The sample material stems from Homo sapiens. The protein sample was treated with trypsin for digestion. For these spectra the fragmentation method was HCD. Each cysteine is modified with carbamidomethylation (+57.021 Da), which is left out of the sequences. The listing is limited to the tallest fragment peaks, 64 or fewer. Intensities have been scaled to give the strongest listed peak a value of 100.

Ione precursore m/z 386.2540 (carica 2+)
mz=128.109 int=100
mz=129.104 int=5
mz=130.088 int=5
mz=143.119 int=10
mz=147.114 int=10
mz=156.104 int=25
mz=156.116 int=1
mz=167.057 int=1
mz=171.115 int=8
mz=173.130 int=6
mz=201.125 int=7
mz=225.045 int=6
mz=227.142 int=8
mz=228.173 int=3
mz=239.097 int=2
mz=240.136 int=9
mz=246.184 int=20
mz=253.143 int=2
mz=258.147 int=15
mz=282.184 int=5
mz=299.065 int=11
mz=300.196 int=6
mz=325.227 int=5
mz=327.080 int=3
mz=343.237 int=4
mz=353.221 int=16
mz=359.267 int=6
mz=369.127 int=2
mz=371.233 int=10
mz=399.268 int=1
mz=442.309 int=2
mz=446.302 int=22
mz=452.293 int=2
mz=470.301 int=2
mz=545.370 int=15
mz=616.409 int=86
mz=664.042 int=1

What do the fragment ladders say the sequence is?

Neutral precursor mass: 770.493 Da, from m/z 386.2540 at charge 2+.

The y ladder begins at 19.018 (water plus a proton) and is read from the C-terminus:
y1 147.114: +128.096 = K
y2 246.184: +99.070 = V
y3 359.267: +113.083 = L/I
y4 446.302: +87.035 = S
y5 545.370: +99.068 = V
y6 616.409: +71.039 = A
Delta mass, final y ion to intact peptide (MH+): 155.09 = L/I with the terminal +42.01

Start at 1.007 (a proton) and follow the b series from the N-terminus:
b1 156.104: +155.097 = L/I with the terminal +42.01
b2 227.142: +71.038 = A

Peptide matched to the spectrum: (+42.01)-IAVSIVK, computed mass 770.490 Da. These steps cannot tell L from I.

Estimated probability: 98%
Peak assignments: 128.11 [a1]; 129.10 [y1-H2O]; 130.09 [y1-NH3]; 143.12 [int(AV-CO)]; 147.11 [y1]; 156.10 [b1]; 171.12 [int(AV)]; 173.13 [int(SI-CO)]; 201.13 [int(SI)]; 227.14 [b2]; 228.17 [y2-H2O]; 240.14 [int(AVS-H2O)]; 246.18 [y2]; 258.15 [int(AVS)]; 300.20 [y6-NH3²⁺]; 359.27 [y3]; 371.23 [int(AVSI)]; 446.30 [y4]; 545.37 [y5]; 616.41 [y6]